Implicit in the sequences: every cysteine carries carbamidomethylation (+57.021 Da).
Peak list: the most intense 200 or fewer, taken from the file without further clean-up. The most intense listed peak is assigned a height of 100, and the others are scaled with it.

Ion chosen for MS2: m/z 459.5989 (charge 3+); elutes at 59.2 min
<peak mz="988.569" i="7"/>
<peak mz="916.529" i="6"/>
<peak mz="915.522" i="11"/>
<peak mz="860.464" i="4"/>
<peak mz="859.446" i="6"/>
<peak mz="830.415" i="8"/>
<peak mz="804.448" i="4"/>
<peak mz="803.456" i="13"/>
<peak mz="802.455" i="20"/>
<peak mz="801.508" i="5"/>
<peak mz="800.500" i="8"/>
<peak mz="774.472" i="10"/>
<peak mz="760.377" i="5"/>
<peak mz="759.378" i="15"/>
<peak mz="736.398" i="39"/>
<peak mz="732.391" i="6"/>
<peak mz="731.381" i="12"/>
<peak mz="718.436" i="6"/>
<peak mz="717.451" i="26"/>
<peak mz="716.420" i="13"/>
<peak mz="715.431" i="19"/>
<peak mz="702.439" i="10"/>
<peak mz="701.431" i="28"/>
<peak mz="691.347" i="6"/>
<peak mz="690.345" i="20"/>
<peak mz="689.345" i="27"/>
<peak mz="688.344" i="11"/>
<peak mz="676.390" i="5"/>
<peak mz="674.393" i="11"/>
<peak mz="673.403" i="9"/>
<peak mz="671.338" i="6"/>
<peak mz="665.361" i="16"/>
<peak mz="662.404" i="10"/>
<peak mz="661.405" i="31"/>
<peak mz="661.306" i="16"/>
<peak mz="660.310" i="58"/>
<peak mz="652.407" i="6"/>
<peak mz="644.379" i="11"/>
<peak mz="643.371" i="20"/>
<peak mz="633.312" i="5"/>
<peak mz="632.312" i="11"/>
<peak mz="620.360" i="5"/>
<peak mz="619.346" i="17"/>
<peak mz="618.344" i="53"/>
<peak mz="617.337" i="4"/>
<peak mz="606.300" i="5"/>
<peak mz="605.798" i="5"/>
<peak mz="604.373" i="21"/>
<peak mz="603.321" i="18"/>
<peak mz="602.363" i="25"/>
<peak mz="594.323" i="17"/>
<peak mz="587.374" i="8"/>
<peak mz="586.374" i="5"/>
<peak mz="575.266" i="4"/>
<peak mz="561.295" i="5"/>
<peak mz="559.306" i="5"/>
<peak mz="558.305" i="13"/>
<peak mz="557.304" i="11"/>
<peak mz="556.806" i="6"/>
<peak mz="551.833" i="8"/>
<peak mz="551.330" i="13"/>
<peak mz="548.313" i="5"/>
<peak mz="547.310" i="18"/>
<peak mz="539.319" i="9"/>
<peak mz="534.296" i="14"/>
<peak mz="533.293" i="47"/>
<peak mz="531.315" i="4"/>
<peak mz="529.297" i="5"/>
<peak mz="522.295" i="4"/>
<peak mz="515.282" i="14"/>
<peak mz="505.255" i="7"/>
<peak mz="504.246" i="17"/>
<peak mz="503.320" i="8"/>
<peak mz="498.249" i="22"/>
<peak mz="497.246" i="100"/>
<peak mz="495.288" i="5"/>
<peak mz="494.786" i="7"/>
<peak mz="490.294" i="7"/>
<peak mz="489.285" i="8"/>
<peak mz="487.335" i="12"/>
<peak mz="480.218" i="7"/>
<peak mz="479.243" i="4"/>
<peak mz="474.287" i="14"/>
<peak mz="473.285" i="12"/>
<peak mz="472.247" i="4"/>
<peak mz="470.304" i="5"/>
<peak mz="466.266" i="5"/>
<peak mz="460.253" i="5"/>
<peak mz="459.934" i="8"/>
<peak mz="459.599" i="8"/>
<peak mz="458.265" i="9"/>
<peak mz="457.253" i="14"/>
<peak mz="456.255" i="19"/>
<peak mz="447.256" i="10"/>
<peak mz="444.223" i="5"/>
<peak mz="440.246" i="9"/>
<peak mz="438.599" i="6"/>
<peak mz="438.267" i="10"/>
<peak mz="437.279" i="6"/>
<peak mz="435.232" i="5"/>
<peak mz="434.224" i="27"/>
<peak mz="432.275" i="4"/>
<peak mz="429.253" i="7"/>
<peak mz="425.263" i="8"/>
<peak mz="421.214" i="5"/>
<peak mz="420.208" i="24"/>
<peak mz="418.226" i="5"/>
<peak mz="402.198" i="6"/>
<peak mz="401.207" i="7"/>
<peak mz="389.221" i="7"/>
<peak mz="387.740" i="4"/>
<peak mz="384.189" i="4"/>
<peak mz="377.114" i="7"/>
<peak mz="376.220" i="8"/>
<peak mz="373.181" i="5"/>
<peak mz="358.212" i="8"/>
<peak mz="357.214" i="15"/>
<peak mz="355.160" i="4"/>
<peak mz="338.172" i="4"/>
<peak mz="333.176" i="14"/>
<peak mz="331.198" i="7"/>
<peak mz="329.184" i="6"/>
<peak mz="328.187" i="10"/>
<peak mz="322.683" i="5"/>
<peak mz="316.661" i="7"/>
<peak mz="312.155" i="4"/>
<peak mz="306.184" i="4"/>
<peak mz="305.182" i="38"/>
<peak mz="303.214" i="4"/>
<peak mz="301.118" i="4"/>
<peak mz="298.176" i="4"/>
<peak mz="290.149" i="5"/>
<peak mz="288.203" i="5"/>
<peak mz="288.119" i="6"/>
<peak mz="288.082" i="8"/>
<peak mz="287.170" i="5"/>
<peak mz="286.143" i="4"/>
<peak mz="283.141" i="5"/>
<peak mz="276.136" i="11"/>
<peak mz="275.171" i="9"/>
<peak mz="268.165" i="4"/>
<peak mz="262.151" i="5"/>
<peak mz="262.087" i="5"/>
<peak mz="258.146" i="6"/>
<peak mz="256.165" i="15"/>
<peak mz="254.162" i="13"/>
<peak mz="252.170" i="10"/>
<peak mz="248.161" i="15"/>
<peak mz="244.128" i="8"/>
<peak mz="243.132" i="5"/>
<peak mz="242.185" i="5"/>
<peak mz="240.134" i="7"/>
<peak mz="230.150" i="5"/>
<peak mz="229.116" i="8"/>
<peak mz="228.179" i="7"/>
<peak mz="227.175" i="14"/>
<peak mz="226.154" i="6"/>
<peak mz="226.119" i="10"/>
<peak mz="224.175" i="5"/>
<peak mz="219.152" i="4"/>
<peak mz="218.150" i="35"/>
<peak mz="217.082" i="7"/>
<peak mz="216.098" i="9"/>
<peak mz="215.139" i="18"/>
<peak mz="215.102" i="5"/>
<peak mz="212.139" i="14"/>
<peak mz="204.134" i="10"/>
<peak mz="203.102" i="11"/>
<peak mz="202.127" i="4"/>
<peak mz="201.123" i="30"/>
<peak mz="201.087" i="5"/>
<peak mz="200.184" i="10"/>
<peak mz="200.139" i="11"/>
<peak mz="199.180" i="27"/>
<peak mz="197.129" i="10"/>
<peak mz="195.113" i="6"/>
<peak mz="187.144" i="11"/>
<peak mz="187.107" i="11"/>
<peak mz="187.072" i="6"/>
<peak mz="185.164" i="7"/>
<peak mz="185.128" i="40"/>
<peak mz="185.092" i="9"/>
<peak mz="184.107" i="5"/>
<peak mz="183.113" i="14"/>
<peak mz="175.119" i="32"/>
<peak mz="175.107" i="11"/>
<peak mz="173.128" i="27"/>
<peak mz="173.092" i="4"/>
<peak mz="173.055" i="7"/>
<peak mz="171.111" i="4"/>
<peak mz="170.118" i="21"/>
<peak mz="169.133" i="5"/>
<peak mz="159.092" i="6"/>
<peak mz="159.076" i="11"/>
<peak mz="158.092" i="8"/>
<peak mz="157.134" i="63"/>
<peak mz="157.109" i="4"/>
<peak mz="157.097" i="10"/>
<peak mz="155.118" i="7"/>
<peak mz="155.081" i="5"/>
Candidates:
#1 M[Oxidation]KLDVIKLDGTK	strong
Calculated monoisotopic mass: 1375.7745 Da | Precursor mass error: +0.3 ppm | Intensity explained: 18% | Backbone bonds with an ion: 9 of 11 | Organism: Ruegeria pomeroyi | Observed mass: 1375.775 Da | Order not shown by the fragments: M1-K2, T11-K12
Annotation: 533.29 (y5), 305.18 (y3), 420.21 (y4), 643.37 (y6-H2O), 603.32 (b5), 504.25 (b4), 248.16 (y2), 534.30 (y5 isotope), 212.14 (b2-CH4SO), 515.28 (y5-H2O), 551.33 (y10²⁺), 276.14 (b2), 644.38 (y6-H2O isotope), 438.27 (precursor-CH4SO³⁺), 774.47 (y7), 539.32 (b5-CH4SO), 459.60 (precursor³⁺), 459.93 (precursor³⁺ isotope), 551.83 (y10²⁺ isotope), 988.57 (y9), 494.79 (y9²⁺), 331.20 (y6²⁺), 389.22 (b3), 195.11 (b3²⁺), 402.20 (y4-H2O), 437.28 (y8²⁺), 258.15 (y5-H2O²⁺), 438.60 (precursor-CH4SO³⁺ isotope), 556.81 (b10-NH3²⁺), 652.41 (b6-CH4SO), 421.21 (y4 isotope), 230.15 (y2-H2O), 287.17 (y3-H2O), 322.68 (y6-NH3²⁺), 495.29 (y9²⁺ isotope), 387.74 (y7²⁺), 306.18 (y3 isotope)
Looks chimeric with: RPQDYVALTDAK, 3+, precursor 459.58. Ions: 218.15 (y2), 254.16 (b2), 333.18 (y3), 434.22 (y4), 497.25 (b4), 547.31 (y5), 618.34 (y6), 660.31 (b5), 759.38 (b6), 830.42 (b7)

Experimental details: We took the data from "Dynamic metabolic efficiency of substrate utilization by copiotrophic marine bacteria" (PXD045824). The study covers Alteromonas macleodii and Ruegeria pomeroyi DSS-3. Experimental condition: strain: DSS-3; material: cells; medium: glucose + acetate. Digest: trypsin. What were the spectra measured on? Orbitrap Fusion.